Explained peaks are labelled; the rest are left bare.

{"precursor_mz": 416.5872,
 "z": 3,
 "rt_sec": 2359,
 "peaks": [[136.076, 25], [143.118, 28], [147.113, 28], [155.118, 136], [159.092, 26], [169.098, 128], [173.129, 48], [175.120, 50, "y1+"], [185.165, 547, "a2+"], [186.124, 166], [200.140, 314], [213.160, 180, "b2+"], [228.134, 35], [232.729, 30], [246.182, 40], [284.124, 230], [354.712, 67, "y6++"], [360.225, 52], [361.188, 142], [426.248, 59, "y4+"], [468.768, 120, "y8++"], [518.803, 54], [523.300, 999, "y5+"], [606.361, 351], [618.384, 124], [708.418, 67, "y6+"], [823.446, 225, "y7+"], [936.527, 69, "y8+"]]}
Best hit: VLVLDK(+57.02)PGPPR - fair
Measured neutral mass: 1246.740 Da

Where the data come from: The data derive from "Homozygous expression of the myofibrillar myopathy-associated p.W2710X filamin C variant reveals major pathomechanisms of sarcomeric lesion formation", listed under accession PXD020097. This sample is of Mus musculus origin. Recorded for this sample: material: soleus muscle fiber sarcoplasm, laser-microdissected; extract: tryptic digest. Proteolysis: trypsin. Run on Q Exactive.